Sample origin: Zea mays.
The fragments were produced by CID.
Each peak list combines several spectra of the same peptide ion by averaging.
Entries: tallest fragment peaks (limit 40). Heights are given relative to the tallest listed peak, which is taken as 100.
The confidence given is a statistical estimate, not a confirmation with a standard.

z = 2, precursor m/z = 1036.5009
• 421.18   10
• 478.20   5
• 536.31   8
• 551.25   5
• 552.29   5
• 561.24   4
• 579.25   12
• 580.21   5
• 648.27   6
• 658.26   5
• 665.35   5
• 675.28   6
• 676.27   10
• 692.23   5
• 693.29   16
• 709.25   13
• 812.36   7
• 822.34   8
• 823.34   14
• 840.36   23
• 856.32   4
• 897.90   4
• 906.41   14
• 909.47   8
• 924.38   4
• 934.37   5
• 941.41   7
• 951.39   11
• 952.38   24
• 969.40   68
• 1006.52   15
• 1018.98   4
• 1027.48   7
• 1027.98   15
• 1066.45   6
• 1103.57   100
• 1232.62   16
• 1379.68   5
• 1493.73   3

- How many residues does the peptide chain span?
  A total of 17 residues.

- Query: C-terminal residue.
  R, that is, arginine.

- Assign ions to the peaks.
  536.31 y4
665.35 y5 +E
909.47 y7 +PF
1006.52 y8 +P
1103.57 y9 +P
552.29 y9²⁺
1232.62 y10 +E
1379.68 y11 +F
1493.73 y12 +N
906.41 y15²⁺ +C[+57.0215]GT
421.18 b3 +FLC[+57.0215]
478.20 b4 +G
579.25 b5 +T
693.29 b6 +N
840.36 b7 +F
969.40 b8 +E
1066.45 b9 +P
897.90 y15-NH3²⁺
561.24 b5-H2O
675.28 b6-H2O
676.27 b6-NH3
822.34 b7-H2O
823.34 b7-NH3
951.39 b8-H2O
952.38 b8-NH3
551.25 a5
812.36 a7
941.41 a8
1027.48 precursor-H2O²⁺
1027.98 precursor-NH3²⁺

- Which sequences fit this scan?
  1. FLC[+57.0215]GTNFEPPPFETFLR (99%)

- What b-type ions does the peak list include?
  b3, b4, b5, b6, b7, b8 and b9.

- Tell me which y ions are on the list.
  y4, y5, y7, y8, y9, y10, y11, y12 and y15.

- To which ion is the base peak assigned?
  The identity of the m/z 1103.57 peak is y9: the last 9 residues (PPPFETFLR), charge 1+.